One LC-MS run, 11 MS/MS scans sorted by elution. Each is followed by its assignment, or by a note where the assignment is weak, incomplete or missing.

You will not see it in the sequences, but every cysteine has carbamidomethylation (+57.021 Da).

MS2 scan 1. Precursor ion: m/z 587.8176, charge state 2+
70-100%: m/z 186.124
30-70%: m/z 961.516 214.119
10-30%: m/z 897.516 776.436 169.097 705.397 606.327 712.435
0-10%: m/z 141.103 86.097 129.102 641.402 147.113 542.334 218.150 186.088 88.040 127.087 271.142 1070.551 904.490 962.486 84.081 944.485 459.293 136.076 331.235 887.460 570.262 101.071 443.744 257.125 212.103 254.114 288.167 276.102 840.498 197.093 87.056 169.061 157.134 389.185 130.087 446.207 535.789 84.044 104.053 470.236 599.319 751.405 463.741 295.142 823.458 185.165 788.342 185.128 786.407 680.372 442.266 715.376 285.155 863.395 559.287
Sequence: NVGQAVM[+15.9949]QLAK
Match probability: 99%
Mods: oxidation on M7
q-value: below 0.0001
From protein: Histidine biosynthesis trifunctional protein (SMACR_02870, A0A8S8ZWA6)
Observed mass: 1173.621 Da
Marked peaks: imm(Q-NH3) at 84.044 | imm(K-NH3) at 84.081 | imm(L/I) at 86.097 | a1+ at 87.056 | imm(Q) at 101.071 | imm(M) at 104.053 | y1-H2O+ at 129.102 | y1-NH3+ at 130.087 | y1+ at 147.113 | internal LA-CO at 157.134 | internal LA at 185.128 | internal GQ at 186.088 | a2+ at 186.124 | b2-NH3+ at 197.093 | b2+ at 214.119 | y2+ at 218.150 | b3-NH3+ at 254.114 | internal GQA at 257.125 | b3+ at 271.142 | internal M[+15.9949]Q at 276.102 | internal VGQ at 285.155 | y3+ at 331.235 | internal M[+15.9949]QL at 389.185 | y4-NH3+ at 442.266 | internal QAVM[+15.9949] at 446.207 | y4+ at 459.293 | b5+ at 470.236 | y5-CH4SO+ at 542.334 | y5+ at 606.327 | y6-CH4SO+ at 641.402 | y6+ at 705.397 | y7-CH4SO+ at 712.435 | y7+ at 776.436 | y8-CH4SO+ at 840.498 | y8-NH3+ at 887.460 | y9-CH4SO+ at 897.516 | y8+ at 904.490 | y9-NH3+ at 944.485 | y9+ at 961.516

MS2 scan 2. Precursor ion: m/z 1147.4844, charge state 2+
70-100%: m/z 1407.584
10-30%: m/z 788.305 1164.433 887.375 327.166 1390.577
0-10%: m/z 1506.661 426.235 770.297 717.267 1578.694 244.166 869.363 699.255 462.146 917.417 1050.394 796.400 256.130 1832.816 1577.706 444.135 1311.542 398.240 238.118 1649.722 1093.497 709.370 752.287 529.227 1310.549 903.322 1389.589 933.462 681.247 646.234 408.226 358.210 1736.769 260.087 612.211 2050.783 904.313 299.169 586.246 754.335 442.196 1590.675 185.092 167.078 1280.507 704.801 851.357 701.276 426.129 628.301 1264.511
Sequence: SGDSDPSAAVPGCCHSGFFNPK
Match probability: 99%
Mods: only the fixed ones
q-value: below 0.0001
From protein: GA4 desaturase (SMACR_08858, A0A8S8ZFC6)
Observed mass: 2292.954 Da
Marked peaks: internal PS at 185.092 | internal PSA-H2O at 238.118 | y2+ at 244.166 | internal PSA at 256.130 | b3+ at 260.087 | internal PSAA at 327.166 | y3+ at 358.210 | internal PSAAV at 426.235 | b5-H2O+ at 444.135 | b5+ at 462.146 | b7+ at 646.234 | b8-H2O+ at 699.255 | y6+ at 709.370 | b8+ at 717.267 | b9-H2O+ at 770.297 | b9+ at 788.305 | y7+ at 796.400 | b10-H2O+ at 869.363 | b10+ at 887.375 | y8+ at 933.462 | y9+ at 1093.497 | y11+ at 1310.549 | y11+ M+1 at 1311.542 | y12-H2O+ at 1389.589 | y12-NH3+ at 1390.577 | y12+ at 1407.584 | y13+ at 1506.661 | y14+ at 1577.706 | y17+ at 1832.816 | b20+ at 2050.783

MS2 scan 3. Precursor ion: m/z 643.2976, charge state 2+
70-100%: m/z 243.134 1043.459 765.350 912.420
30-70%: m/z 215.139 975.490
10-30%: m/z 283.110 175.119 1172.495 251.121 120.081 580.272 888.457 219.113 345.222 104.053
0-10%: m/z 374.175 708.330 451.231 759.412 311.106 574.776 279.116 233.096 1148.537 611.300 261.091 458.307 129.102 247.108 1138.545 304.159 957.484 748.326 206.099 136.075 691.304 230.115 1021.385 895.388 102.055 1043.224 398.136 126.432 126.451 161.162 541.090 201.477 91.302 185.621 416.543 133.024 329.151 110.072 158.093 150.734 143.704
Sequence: M[+15.9949]YSEDWIGLR
Match probability: 99%
Mods: oxidation on M1
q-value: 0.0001
From protein: Palmitoyl-protein thioesterase 1 (SMACR_06304, A0A8S8ZCV6)
Observed mass: 1284.581 Da
Marked peaks: imm(E) at 102.055 | imm(M) at 104.053 | imm(Y) at 136.075 | y1-NH3+ at 158.093 | y1+ at 175.119 | b2-CH4SO+ at 247.108 | a2+ at 283.110 | b2+ at 311.106 | y3+ at 345.222 | b3+ at 398.136 | y4+ at 458.307 | precursor-CH4SO++ at 611.300 | y6+ at 759.412 | y7+ at 888.457 | y8-H2O+ at 957.484 | y8+ at 975.490 | y9+ at 1138.545

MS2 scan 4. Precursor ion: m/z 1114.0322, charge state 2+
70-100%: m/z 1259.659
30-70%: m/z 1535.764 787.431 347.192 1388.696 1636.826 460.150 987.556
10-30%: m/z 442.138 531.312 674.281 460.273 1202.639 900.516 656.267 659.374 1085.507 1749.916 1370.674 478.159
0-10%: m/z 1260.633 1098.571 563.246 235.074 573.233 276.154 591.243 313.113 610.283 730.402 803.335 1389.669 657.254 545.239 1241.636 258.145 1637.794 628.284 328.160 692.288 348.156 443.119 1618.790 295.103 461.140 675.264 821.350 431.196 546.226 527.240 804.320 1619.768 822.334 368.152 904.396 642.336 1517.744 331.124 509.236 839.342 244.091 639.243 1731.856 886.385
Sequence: ENSM[+15.9949]LTFEGSQSLGAQAIAEK
Match probability: 99%
Mods: oxidation on M4
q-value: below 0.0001
From protein: Nuclear transport factor 2 (SMACR_03394, A0A8S8ZU32)
Observed mass: 2226.050 Da
Marked peaks: internal SM[+15.9949] at 235.074 | b2+ at 244.091 | y2-H2O+ at 258.145 | y2+ at 276.154 | b3-H2O+ at 313.113 | internal GAQA at 328.160 | b3+ at 331.124 | y3+ at 347.192 | internal SM[+15.9949]L at 348.156 | b4-H2O+ at 460.150 | y4+ at 460.273 | b4-NH3+ at 461.140 | b4+ at 478.159 | y5+ at 531.312 | a5+ at 563.246 | b5-H2O+ at 573.233 | b5+ at 591.243 | y6-NH3+ at 642.336 | y6+ at 659.374 | b6-H2O+ at 674.281 | b6-NH3+ at 675.264 | b6+ at 692.288 | y7+ at 730.402 | y8+ at 787.431 | b7-H2O+ at 821.350 | b7-NH3+ at 822.334 | y9+ at 900.516 | y10+ at 987.556 | y11-NH3+ at 1098.571 | y12+ at 1202.639 | y13-H2O+ at 1241.636 | y13+ at 1259.659 | y14-H2O+ at 1370.674 | y14+ at 1388.696 | y15-H2O+ at 1517.744 | y15+ at 1535.764 | y16-H2O+ at 1618.790 | y16-NH3+ at 1619.768 | y16+ at 1636.826 | y17+ at 1749.916

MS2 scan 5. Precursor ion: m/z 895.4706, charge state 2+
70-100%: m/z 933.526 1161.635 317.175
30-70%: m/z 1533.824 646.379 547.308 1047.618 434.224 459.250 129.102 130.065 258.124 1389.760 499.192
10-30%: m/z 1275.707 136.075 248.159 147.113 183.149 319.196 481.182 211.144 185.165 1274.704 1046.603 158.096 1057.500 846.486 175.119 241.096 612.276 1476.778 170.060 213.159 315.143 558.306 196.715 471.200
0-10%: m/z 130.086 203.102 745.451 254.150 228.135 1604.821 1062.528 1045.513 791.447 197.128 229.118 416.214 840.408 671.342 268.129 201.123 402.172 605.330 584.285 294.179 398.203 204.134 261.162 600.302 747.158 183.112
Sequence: WAGSNLDLSTVVIDATK
Match probability: 99%
Mods: none
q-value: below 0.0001
From protein: Uncharacterized protein (SMACR_04869, A0A8S9A0G9)
Observed mass: 1788.927 Da
Marked peaks: y1-H2O+ at 129.102 | y1-NH3+ at 130.086 | y1+ at 147.113 | internal LS-H2O at 183.112 | internal VI-CO at 185.165 | internal LS at 201.123 | internal VI at 213.159 | internal NL at 228.135 | internal LD at 229.118 | y2+ at 248.159 | b2+ at 258.124 | b3+ at 315.143 | y3+ at 319.196 | b4+ at 402.172 | y4-H2O+ at 416.214 | y4+ at 434.224 | b5-NH3+ at 499.192 | y5+ at 547.308 | b6-NH3+ at 612.276 | y6+ at 646.379 | y7+ at 745.451 | y8+ at 846.486 | y9+ at 933.526 | b10+ at 1045.513 | y10+ at 1046.603 | y11+ at 1161.635 | y12+ at 1274.704 | y12+ M+1 at 1275.707

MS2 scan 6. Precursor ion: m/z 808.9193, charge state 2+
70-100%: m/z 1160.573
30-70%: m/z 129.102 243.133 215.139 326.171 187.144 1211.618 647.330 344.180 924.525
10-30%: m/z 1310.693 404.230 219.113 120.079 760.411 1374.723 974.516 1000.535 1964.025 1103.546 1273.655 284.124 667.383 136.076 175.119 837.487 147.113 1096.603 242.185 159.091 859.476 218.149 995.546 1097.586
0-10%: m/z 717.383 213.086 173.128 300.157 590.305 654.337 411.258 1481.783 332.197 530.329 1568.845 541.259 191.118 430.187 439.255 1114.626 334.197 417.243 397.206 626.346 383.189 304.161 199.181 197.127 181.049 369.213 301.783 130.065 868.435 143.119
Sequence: LETIGEDVLGWWAK
Match probability: 99%
Mods: none
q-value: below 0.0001
From protein: Mannose-1-phosphate guanyltransferase (SMACR_07787, A0A8S8ZMK7)
Observed mass: 1615.824 Da
Marked peaks: y1-H2O+ at 129.102 | y1+ at 147.113 | imm(W) at 159.091 | a2+ at 215.139 | y2+ at 218.149 | b2+ at 243.133 | internal IGE at 300.157 | b3-H2O+ at 326.171 | b3+ at 344.180 | y3+ at 404.230 | internal GWW at 430.187 | b4-H2O+ at 439.255 | y4+ at 590.305 | y5+ at 647.330 | y6+ at 760.411 | y7+ at 859.476 | y8+ at 974.516 | y9+ at 1103.546 | y10+ at 1160.573 | y11+ at 1273.655 | y12+ at 1374.723

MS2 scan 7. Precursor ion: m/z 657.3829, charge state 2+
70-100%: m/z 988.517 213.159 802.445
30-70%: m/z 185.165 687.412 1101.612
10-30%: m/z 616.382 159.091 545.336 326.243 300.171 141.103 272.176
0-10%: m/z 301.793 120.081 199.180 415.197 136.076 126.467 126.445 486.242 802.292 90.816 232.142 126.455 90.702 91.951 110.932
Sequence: VLLWDAASLLRG
Match probability: 99%
Mods: none
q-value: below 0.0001
From protein: Peroxin-7 (SMACR_00888, A0A8S8ZPW1)
Observed mass: 1312.751 Da
Marked peaks: imm(W) at 159.091 | a2+ at 185.165 | b2+ at 213.159 | y2+ at 232.142 | internal LW-CO at 272.176 | internal LW at 300.171 | b3+ at 326.243 | internal LWD at 415.197 | y9-NH3++ at 486.242 | y5+ at 545.336 | y6+ at 616.382 | y7+ at 687.412 | y8+ at 802.445 | y9+ at 988.517 | y10+ at 1101.612

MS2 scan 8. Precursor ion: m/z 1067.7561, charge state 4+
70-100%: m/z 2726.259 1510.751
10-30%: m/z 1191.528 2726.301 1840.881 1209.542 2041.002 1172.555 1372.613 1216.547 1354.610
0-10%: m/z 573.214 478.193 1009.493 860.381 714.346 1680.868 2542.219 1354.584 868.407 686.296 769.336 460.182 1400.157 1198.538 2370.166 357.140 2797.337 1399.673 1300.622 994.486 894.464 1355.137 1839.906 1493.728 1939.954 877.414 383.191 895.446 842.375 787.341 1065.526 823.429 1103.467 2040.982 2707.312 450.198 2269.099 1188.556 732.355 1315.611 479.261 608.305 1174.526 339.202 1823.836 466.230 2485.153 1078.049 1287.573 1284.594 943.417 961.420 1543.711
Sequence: AGDSFPEGVTFTYVAPSGDTDLTVCGLPIQYDASKEFANK
Match probability: 99%
Mods: only the fixed ones
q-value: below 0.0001
From protein: Thioredoxin peroxidase (SMACR_02880, A0A8S8ZX63)
Observed mass: 4266.995 Da
Marked peaks: internal PIQ at 339.202 | internal PSGD at 357.140 | internal PEGV at 383.191 | a5+ at 450.198 | b5-H2O+ at 460.182 | b5+ at 478.193 | y4+ at 479.261 | internal PSGDTD at 573.214 | y5+ at 608.305 | y7+ at 823.429 | b9-H2O+ at 842.375 | b9+ at 860.381 | y8+ at 894.464 | b10-H2O+ at 943.417 | b10+ at 961.420 | y9+ at 1009.493 | y10+ at 1172.555 | b12-H2O+ at 1191.528 | b12+ at 1209.542 | y11+ at 1300.622 | b13-H2O+ at 1354.584 | y25-NH3++ at 1355.137 | b13+ at 1372.613 | y39+++ at 1399.673 | y13-NH3+ at 1493.728 | y13+ at 1510.751 | y15+ at 1680.868 | y16+ at 1840.881 | y17+ at 1939.954 | y18+ at 2041.002 | y20+ at 2269.099 | y21+ at 2370.166 | y23+ at 2542.219 | y25+ at 2726.301 | y26+ at 2797.337

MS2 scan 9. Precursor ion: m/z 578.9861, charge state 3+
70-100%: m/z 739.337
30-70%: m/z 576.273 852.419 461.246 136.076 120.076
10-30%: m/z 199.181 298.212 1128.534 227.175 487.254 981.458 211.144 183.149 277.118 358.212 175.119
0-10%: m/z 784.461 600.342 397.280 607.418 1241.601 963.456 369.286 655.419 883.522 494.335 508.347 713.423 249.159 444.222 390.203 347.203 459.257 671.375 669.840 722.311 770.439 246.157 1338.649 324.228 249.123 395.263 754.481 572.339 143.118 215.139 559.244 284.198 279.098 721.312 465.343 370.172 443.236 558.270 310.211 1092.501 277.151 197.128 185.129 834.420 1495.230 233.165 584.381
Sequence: LLAVPLFELYDNTAR
Match probability: 99%
Mods: none
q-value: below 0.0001
From protein: Cleavage and polyadenylation specificity factor subunit 5 (SMACR_01968, A0A8S8ZQR3)
Observed mass: 1733.936 Da
Marked peaks: imm(Y) at 136.076 | y1+ at 175.119 | internal PL-CO at 183.149 | internal LA at 185.129 | internal VP at 197.128 | a2+ at 199.181 | internal PL at 211.144 | b2+ at 227.175 | y2+ at 246.157 | internal FE-CO at 249.123 | internal FE at 277.118 | internal YD at 279.098 | internal LAV at 284.198 | b3+ at 298.212 | internal VPL at 310.211 | y3+ at 347.203 | internal PLF at 358.212 | a4+ at 369.286 | y6++ at 370.172 | internal LFE at 390.203 | b4+ at 397.280 | y4-H2O+ at 443.236 | y4-NH3+ at 444.222 | y4+ at 461.246 | internal PLFE at 487.254 | b5+ at 494.335 | y5-H2O+ at 558.270 | y5-NH3+ at 559.244 | y5+ at 576.273 | internal PLFEL at 600.342 | b6+ at 607.418 | y11++ at 669.840 | y6-NH3+ at 722.311 | y6+ at 739.337 | b7+ at 754.481 | y7-H2O+ at 834.420 | y7+ at 852.419 | b8+ at 883.522 | y8-H2O+ at 963.456 | y8+ at 981.458 | y9+ at 1128.534 | y10+ at 1241.601 | y11+ at 1338.649

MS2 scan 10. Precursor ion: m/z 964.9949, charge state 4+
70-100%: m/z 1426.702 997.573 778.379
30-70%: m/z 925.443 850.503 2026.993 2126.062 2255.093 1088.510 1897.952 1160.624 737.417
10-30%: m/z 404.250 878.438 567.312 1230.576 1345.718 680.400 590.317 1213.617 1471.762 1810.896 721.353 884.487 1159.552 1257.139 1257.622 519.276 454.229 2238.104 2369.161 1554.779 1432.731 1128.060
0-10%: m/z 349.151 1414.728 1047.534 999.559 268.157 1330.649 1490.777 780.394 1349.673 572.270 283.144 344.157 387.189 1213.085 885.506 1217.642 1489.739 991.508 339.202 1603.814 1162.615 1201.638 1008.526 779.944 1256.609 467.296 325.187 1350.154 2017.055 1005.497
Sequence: IPGVAEIGLFYGQSGLEVESGAQKPVAAYFGMADGTVK
Match probability: 99%
Mods: none
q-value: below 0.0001
From protein: Ribose-5-phosphate isomerase (SMACR_12866, A0A8S8ZPQ9)
Observed mass: 3855.950 Da
Marked peaks: internal PGVA at 325.187 | internal PVAA at 339.202 | internal SGAQ at 344.157 | internal YGQ at 349.151 | internal SGLE at 387.189 | y4+ at 404.250 | y9-H2O++ at 454.229 | y5+ at 519.276 | b6+ at 567.312 | y6+ at 590.317 | b7+ at 680.400 | y7+ at 721.353 | b8+ at 737.417 | y8+ at 778.379 | b9+ at 850.503 | y9+ at 925.443 | b10+ at 997.573 | y20-NH3++ at 1005.497 | y10+ at 1088.510 | y22++ at 1128.060 | y11+ at 1159.552 | b11+ at 1160.624 | y24++ at 1213.085 | b12+ at 1217.642 | y12+ at 1230.576 | y25++ at 1256.609 | b13+ at 1345.718 | b14-H2O+ at 1414.728 | y14+ at 1426.702 | b14+ at 1432.731 | b15-H2O+ at 1471.762 | b15+ at 1489.739 | y15+ at 1554.779 | y18+ at 1810.896 | y19+ at 1897.952 | y20+ at 2026.993 | y21+ at 2126.062 | y22-NH3+ at 2238.104 | y22+ at 2255.093

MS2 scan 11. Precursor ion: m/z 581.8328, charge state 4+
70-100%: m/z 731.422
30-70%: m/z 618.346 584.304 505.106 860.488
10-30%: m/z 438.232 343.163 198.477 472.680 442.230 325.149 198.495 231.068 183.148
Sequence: ENVLQPLLVSTSAIQLAAETVK
Match probability: 60%
Observed mass: 2323.302 Da
Marked peaks: b3-H2O+ at 325.149 | b3+ at 343.163 | b4-H2O+ at 438.232 | b5+ at 584.304 | y6+ at 618.346 | y7+ at 731.422

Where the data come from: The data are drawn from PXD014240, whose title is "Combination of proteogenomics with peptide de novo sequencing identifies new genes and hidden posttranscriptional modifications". The biological source of the sample is Sordaria macrospora. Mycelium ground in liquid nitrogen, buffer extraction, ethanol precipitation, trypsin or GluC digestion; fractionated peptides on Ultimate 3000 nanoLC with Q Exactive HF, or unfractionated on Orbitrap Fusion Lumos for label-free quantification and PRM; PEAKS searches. Conditions of this sample: strain: R19027 (wild type); genotype: wild type; genome: PRJNA391581; material: mycelium; time: 7 days; medium: BMM liquid medium; method: trypsin digestion, pH 8. The digest was prepared with trypsin.